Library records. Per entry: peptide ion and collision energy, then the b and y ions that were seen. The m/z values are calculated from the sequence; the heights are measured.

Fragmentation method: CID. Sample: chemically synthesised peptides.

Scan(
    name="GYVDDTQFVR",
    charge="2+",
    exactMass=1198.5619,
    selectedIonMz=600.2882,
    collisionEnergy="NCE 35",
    ions=[(175.119, 7, "y1"), (221.092, 24, "b2"), (274.187, 10, "y2"), (320.160, 21, "b3"), (421.256, 25, "y3"), (435.187, 9, "b4"), (440.712, 2, "y7^2"), (490.246, 62, "y8^2"), (549.314, 20, "y4"), (550.214, 14, "b5"), (571.777, 14, "y9^2"), (650.362, 19, "y5"), (651.262, 25, "b6"), (765.389, 28, "y6"), (779.321, 17, "b7"), (880.416, 100, "y7"), (926.389, 12, "b8"), (979.484, 35, "y8"), (1025.457, 32, "b9")]
)

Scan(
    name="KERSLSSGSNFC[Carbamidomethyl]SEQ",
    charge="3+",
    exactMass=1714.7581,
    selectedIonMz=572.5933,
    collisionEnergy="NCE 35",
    ions=[(258.145, 2, "b2"), (363.151, 2, "y3"), (523.182, 3, "y4"), (523.765, 7, "b10^2"), (597.299, 5, "b11^2"), (677.314, 19, "b12^2"), (720.830, 14, "b13^2"), (784.293, 10, "y6"), (785.352, 100, "b14^2")]
)

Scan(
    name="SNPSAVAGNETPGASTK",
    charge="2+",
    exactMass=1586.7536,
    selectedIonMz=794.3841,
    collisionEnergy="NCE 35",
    ions=[(335.193, 5, "y3"), (457.204, 3, "b5"), (463.251, 2, "y5"), (556.273, 13, "b6"), (560.304, 67, "y6"), (627.310, 17, "b7"), (661.352, 19, "y7"), (684.331, 11, "b8"), (693.847, 100, "y15^2"), (750.868, 1, "y16^2"), (904.437, 10, "y9"), (927.417, 11, "b10"), (961.458, 57, "y10"), (1028.464, 40, "b11"), (1032.496, 53, "y11"), (1131.564, 20, "y12"), (1202.601, 4, "y13"), (1253.576, 9, "b14"), (1289.633, 2, "y14"), (1340.608, 3, "b15"), (1386.686, 2, "y15"), (1441.655, 3, "b16")]
)

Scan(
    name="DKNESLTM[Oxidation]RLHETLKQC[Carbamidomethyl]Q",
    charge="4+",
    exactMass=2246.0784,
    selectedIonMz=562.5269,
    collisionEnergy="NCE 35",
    ions=[(244.129, 7, "b2"), (307.107, 3, "y2"), (344.169, 1, "b6^2"), (358.172, 2, "b3"), (389.200, 2, "y6^2"), (402.205, 3, "b10^3"), (435.166, 3, "y3"), (453.721, 3, "y7^2"), (487.215, 6, "b4"), (490.905, 2, "b12^3"), (520.926, 6, "y12^3"), (522.251, 6, "y8^2"), (524.588, 22, "b13^3"), (563.261, 2, "y4"), (574.247, 3, "b5"), (578.793, 1, "y9^2"), (587.631, 15, "y14^3"), (602.803, 3, "b10^2"), (604.981, 3, "b15^3"), (630.645, 9, "y15^3"), (647.667, 18, "b16^3"), (668.659, 100, "y16^3"), (671.333, 26, "b11^2"), (676.345, 13, "y5"), (687.331, 6, "b6"), (701.010, 24, "b17^3"), (711.358, 1, "y17^3"), (730.361, 6, "y11^2"), (735.854, 5, "b12^2"), (777.392, 19, "y6"), (780.885, 10, "y12^2"), (786.378, 4, "b13^2"), (837.427, 3, "y13^2"), (842.920, 3, "b14^2"), (880.943, 7, "y14^2"), (906.435, 5, "y7")]
)

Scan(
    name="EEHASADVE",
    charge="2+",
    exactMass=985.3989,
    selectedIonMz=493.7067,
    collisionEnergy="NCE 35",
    ions=[(148.060, 21, "y1"), (247.129, 14, "y2"), (362.156, 4, "y3"), (370.646, 2, "b7^2"), (396.151, 1, "b3"), (420.180, 30, "b8^2"), (467.188, 3, "b4"), (554.221, 1, "b5"), (625.258, 4, "b6"), (728.321, 1, "y7"), (740.285, 20, "b7"), (839.353, 100, "b8")]
)

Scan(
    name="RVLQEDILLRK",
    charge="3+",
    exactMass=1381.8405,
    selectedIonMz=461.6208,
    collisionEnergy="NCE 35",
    ions=[(147.113, 2, "y1"), (208.653, 1, "y3^2"), (249.163, 3, "b4^2"), (256.177, 6, "b2"), (265.195, 15, "y4^2"), (303.214, 8, "y2"), (313.685, 4, "b5^2"), (321.737, 62, "y5^2"), (369.261, 25, "b3"), (371.198, 8, "b6^2"), (379.250, 24, "y6^2"), (416.298, 65, "y3"), (427.740, 2, "b7^2"), (443.771, 7, "y7^2"), (484.282, 2, "b8^2"), (497.319, 34, "b4"), (529.382, 100, "y4"), (564.343, 2, "y9^2"), (613.877, 2, "y10^2"), (618.875, 23, "b10^2"), (626.362, 23, "b5"), (642.466, 21, "y5"), (741.389, 76, "b6"), (757.493, 12, "y6"), (854.473, 20, "b7"), (886.536, 4, "y7"), (967.557, 2, "b8")]
)

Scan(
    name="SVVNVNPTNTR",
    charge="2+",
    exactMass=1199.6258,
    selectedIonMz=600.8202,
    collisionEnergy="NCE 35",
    ions=[(187.108, 4, "b2"), (276.167, 7, "y2"), (286.176, 5, "b3"), (390.210, 4, "y3"), (400.219, 9, "b4"), (401.214, 3, "y7^2"), (458.236, 3, "y8^2"), (491.257, 3, "y4"), (499.287, 41, "b5"), (507.770, 66, "y9^2"), (588.310, 57, "y5"), (613.330, 11, "b6"), (702.353, 100, "y6"), (801.421, 20, "y7"), (811.431, 2, "b8"), (915.464, 25, "y8"), (925.474, 4, "b9"), (1014.533, 8, "y9"), (1026.521, 1, "b10")]
)

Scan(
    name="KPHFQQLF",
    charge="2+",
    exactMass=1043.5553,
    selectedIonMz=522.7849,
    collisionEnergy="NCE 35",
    ions=[(166.086, 3, "y1"), (226.155, 22, "b2"), (279.170, 5, "y2"), (363.214, 3, "b3"), (383.703, 11, "b6^2"), (407.229, 2, "y3"), (440.245, 100, "b7^2"), (510.282, 4, "b4"), (638.341, 5, "b5"), (682.356, 3, "y5"), (766.399, 11, "b6"), (819.415, 36, "y6"), (879.484, 8, "b7")]
)

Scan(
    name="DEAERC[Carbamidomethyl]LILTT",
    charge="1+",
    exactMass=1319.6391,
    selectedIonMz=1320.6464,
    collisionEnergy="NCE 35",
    ions=[(601.258, 5, "b5"), (761.288, 2, "b6"), (874.372, 4, "b7"), (876.497, 28, "y7"), (987.456, 6, "b8"), (1005.540, 2, "y8"), (1076.577, 43, "y9"), (1100.541, 7, "b9"), (1201.588, 14, "b10"), (1205.620, 100, "y10")]
)

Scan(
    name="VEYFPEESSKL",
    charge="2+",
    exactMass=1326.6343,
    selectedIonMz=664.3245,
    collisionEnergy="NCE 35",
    ions=[(229.118, 42, "b2"), (260.197, 2, "y2"), (346.677, 1, "y6^2"), (347.229, 11, "y3"), (392.182, 34, "b3"), (395.203, 6, "y7^2"), (434.261, 15, "y4"), (468.737, 1, "y8^2"), (539.250, 37, "b4"), (550.269, 18, "y9^2"), (563.304, 19, "y5"), (598.777, 54, "b10^2"), (614.790, 4, "y10^2"), (636.303, 23, "b5"), (692.346, 7, "y6"), (765.345, 5, "b6"), (789.399, 100, "y7"), (894.388, 10, "b7"), (936.467, 51, "y8"), (981.420, 1, "b8"), (1068.452, 12, "b9"), (1099.531, 74, "y9"), (1196.547, 3, "b10"), (1228.573, 1, "y10")]
)

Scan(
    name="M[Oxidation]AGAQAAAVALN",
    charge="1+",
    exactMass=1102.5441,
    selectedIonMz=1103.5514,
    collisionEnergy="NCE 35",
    ions=[(475.197, 2, "b5"), (546.234, 3, "b6"), (617.271, 6, "b7"), (629.362, 1, "y7"), (688.308, 13, "b8"), (757.420, 2, "y8"), (787.377, 62, "b9"), (858.414, 52, "b10"), (971.498, 100, "b11")]
)

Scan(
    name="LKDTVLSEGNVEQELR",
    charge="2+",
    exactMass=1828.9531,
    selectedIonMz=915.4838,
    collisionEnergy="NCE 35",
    ions=[(288.203, 8, "y2"), (357.213, 7, "b3"), (417.246, 5, "y3"), (443.748, 1, "b8^2"), (458.261, 4, "b4"), (472.743, 6, "y8^2"), (529.280, 5, "b10^2"), (545.304, 17, "y4"), (557.329, 19, "b5"), (637.323, 2, "y11^2"), (643.335, 1, "b12^2"), (670.413, 28, "b6"), (674.347, 28, "y5"), (737.381, 1, "y13^2"), (757.445, 14, "b7"), (773.415, 14, "y6"), (828.428, 1, "b15^2"), (858.942, 6, "y15^2"), (886.488, 31, "b8"), (887.458, 28, "y7"), (943.509, 6, "b9"), (944.480, 75, "y8"), (1057.552, 8, "b10"), (1073.522, 36, "y9"), (1156.621, 16, "b11"), (1160.554, 100, "y10"), (1273.638, 84, "y11"), (1285.663, 10, "b12"), (1372.707, 10, "y12"), (1413.722, 4, "b13"), (1473.754, 11, "y13"), (1542.765, 6, "b14"), (1588.781, 17, "y14"), (1655.849, 6, "b15")]
)

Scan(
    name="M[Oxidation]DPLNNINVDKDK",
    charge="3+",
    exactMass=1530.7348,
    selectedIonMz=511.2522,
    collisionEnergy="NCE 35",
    ions=[(262.140, 1, "y2"), (263.070, 9, "b2"), (360.122, 2, "b3"), (390.235, 2, "y3"), (473.206, 2, "b4"), (505.262, 8, "y4"), (530.275, 5, "y9^2"), (587.249, 5, "b5"), (604.330, 2, "y5"), (635.808, 100, "b11^2"), (693.322, 11, "b12^2"), (701.292, 7, "b6"), (718.373, 8, "y6")]
)